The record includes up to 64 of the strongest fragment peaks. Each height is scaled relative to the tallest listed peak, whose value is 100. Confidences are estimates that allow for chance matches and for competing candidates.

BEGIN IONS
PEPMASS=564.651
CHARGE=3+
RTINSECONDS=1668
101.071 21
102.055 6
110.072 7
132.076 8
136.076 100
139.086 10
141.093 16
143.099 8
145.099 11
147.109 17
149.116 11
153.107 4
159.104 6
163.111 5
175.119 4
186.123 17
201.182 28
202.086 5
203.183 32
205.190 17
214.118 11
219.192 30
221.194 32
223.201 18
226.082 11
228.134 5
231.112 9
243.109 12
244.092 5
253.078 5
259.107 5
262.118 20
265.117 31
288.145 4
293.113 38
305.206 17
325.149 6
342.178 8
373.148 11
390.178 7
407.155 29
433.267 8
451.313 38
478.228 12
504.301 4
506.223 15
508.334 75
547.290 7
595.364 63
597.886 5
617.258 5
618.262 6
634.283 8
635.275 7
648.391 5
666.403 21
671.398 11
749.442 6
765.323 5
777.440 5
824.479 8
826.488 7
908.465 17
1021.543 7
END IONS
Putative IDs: {"(itraq8)-QASTSELYGK(itraq8)": 0.99}
Elemental formula: C60[13C]14H122N18[15N]2O24; Calculated monoisotopic mass: 1690.9351 Da; Explained intensity: 29%; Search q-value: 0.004; From protein: GDP-mannose 4,6-dehydratase (C7M84_015328, A0A3R7M410); Protein's organism: Penaeus vannamei; Measured neutral mass: 1690.931 Da
Fragment ions: y1 451.313; y2 508.334; y3 671.398; b1 433.267; b2 504.301; b6 908.465; b7 1021.543; imm Q 101.071; imm E 102.055; imm Y 136.076

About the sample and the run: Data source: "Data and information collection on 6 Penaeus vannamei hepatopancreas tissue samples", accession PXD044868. organism=Penaeus vannamei. The sample: material: hepatopancreas; treatment: white spot syndrome virus infection; time: 12 h post infection. Protease for the digest: trypsin. The mass spectrometer was Q Exactive HF.